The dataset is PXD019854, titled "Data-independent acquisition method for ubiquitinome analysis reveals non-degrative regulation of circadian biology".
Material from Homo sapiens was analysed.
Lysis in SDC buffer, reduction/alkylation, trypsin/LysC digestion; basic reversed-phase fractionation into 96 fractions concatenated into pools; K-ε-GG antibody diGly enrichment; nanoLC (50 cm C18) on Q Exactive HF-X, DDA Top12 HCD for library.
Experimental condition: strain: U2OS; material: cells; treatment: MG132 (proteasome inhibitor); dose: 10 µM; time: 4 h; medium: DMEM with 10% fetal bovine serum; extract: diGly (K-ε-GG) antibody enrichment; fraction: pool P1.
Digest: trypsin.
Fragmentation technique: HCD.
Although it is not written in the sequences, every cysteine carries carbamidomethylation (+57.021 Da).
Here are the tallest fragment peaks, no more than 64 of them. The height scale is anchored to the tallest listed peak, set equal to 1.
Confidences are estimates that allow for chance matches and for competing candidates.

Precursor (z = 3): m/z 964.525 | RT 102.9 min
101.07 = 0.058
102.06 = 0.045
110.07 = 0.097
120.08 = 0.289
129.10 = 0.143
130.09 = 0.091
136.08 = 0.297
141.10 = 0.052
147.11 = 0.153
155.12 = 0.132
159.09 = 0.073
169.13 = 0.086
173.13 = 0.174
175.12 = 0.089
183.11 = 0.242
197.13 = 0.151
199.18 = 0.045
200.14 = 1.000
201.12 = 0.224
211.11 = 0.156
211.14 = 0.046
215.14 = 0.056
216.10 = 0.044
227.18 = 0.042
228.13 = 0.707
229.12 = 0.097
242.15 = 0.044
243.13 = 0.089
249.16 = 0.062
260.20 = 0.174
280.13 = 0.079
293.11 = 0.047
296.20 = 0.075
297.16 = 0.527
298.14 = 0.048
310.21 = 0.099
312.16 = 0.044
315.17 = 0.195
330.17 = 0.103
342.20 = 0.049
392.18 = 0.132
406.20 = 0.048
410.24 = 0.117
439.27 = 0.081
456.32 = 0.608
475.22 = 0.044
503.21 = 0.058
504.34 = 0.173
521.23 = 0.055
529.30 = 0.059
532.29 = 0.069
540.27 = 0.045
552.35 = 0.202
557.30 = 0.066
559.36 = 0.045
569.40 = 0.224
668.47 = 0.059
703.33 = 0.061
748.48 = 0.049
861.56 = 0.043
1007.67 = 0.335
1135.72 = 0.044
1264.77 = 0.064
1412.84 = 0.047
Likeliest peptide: NLSLEYLDLFGNTFEQPK(+114.04)VLPVIK
Probability: 90%
Not ruled out: none
Mods: a diglycine remnant of ubiquitin on K18
Calculated mass: 2890.5480 Da
Intensity explained: 88%
Bond coverage: 11 of 23
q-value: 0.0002
What each peak is:
ion	m/z
imm Q	101.07
imm E	102.06
imm F	120.08
y1-H2O	129.10
y1-NH3	130.09
imm Y	136.08
y1	147.11
int PV-CO	169.13
int LS-CO	173.13
int LS-H2O	183.11
int PV	197.13
a2	200.14
int LS	201.12
b2-NH3	211.11
int LP	211.14
int LE-CO	215.14
int NT	216.10
b2	228.13
int LD	229.12
int LE	243.13
y2	260.20
int EY	293.11
b3-H2O	297.16
b3-NH3	298.14
int VLP	310.21
int SLE-H2O	312.16
b3	315.17
int SLE	330.17
int LDL	342.20
int YLD	392.18
int LEY	406.20
b4-H2O	410.24
int PK(+114.04)V	439.27
y4	456.32
y8^2+	504.34
int EYLD	521.23
a5	529.30
b5-NH3	540.27
int PK(+114.04)VL	552.35
b5	557.30
y5	569.40
y6	668.47
b6-NH3	703.33
int PK(+114.04)VLPV	748.48
y8	1007.67
y9	1135.72
y10	1264.77